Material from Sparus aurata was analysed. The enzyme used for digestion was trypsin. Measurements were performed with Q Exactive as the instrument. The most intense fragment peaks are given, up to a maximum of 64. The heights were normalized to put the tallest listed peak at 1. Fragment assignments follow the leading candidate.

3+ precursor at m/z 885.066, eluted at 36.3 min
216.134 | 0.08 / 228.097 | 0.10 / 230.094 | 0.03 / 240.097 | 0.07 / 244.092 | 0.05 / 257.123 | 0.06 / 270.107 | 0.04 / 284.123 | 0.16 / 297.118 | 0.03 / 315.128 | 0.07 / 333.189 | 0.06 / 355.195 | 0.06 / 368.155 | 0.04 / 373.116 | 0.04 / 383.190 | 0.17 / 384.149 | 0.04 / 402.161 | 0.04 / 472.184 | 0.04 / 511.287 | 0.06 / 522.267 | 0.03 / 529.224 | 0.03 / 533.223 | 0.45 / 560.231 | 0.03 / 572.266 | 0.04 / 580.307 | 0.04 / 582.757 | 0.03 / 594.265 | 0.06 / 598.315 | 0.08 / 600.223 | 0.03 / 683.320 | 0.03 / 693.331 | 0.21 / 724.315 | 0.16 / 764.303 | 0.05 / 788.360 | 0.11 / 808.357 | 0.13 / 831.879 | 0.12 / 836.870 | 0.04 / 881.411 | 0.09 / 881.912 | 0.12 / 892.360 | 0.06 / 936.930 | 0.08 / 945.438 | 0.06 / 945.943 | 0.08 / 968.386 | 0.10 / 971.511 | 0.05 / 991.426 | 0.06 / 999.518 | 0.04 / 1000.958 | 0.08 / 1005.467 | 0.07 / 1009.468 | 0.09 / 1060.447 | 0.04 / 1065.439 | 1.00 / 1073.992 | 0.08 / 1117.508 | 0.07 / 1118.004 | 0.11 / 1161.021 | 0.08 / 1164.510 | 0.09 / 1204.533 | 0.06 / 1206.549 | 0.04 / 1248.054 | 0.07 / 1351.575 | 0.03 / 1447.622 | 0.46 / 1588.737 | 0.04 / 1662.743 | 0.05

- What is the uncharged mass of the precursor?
  With 1.00728 as the proton mass, (m/z − 1.00728) × 3 = 2652.176 Da.

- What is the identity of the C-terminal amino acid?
  R = arginine.

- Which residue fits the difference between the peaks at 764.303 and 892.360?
  Gap of 128.057 observed, consistent with residue mass 128.059 for glutamine (Q).

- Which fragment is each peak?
  * 333.189 = y3
* 594.265 = y5
* 693.331 = y6
* 808.357 = y7
* 968.386 = y8
* 1065.439 = y9
* 533.223 = y9++
* 1164.510 = y10
* 582.757 = y10++
* 1447.622 = y13
* 724.315 = y13++
* 788.360 = y14++
* 1662.743 = y15
* 831.879 = y15++
* 881.411 = y16++
* 945.438 = y17++
* 1009.468 = y18++
* 1073.992 = y19++
* 1117.508 = y20++
* 1204.533 = y22++
* 1248.054 = y23++
* 764.303 = b8
* 892.360 = b9
* 991.426 = b10
* 1206.549 = b12
* 1588.737 = b16
* 936.930 = y17-NH3++
* 1000.958 = y18-NH3++
* 228.097 = b3-H2O
* 315.128 = b4-H2O
* 402.161 = b5-H2O
* 1060.447 = b11-H2O
* 216.134 = int SK
* 257.123 = int QQ
* 284.123 = int PGE
* 373.116 = int PC[Carbamidomethyl]D
* 383.190 = int PGEV
* 472.184 = int VPC[Carbamidomethyl]D
* 881.912 = y16++ M+1
* 945.943 = y17++ M+1
* 1118.004 = y20++ M+1

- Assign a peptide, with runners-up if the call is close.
  ASSSSSEQQVSKPGEVPC[Carbamidomethyl]DVC[Carbamidomethyl]TGTR
Estimated confidence: firm

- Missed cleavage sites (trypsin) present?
  None were missed.

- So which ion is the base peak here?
  The peak at m/z 1065.439 belongs to y9, i.e. the last 9 residues (PCDVCTGTR), charge 1+.

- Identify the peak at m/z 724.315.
  For m/z 724.315, the assignment is y13++: the last 13 residues (PGEVPCDVCTGTR), charge 2+.